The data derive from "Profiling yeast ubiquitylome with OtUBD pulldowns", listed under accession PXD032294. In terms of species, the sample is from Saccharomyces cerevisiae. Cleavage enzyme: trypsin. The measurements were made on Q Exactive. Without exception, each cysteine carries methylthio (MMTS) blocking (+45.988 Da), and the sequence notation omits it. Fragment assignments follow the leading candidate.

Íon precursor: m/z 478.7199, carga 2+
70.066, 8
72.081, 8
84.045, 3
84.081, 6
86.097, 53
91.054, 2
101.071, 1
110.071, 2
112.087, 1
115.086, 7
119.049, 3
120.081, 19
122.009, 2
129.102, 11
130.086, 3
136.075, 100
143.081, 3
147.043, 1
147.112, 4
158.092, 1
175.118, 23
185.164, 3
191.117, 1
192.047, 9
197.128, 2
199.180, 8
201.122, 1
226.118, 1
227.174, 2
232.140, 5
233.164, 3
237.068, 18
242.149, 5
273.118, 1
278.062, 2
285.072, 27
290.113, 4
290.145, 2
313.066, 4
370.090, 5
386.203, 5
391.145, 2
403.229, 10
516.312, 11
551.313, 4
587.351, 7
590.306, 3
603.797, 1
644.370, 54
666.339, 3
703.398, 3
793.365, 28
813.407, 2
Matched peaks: y1 +R at 175.12; y2 +D at 290.15; y3 +L at 403.23; y4 +I at 516.31; y5 +A at 587.35; y6 +G at 644.37; y7 +C at 793.37; b2 +YC at 313.07; b3 +G at 370.09; y1-NH3 at 158.09; y2-NH3 at 273.12; y3-NH3 at 386.20; a2 at 285.07; int IL-CO at 199.18; int IL at 227.17; int GAI at 242.15; int CGA at 278.06; int CGAI at 391.15; imm L/I at 86.10; imm R-NH3 at 112.09; imm Y at 136.08
Top hit: YCGAILDR
Conf.: 0.99
Mods: only the fixed ones
Share of listed intensity explained: 70%
Cleavages seen: 7 of 7
Protein: Glutamate synthase [NADH] (GLT1, Q12680)
Protein positions: 399-406
Taxon: Saccharomyces cerevisiae
Neutral mass: 955.425 Da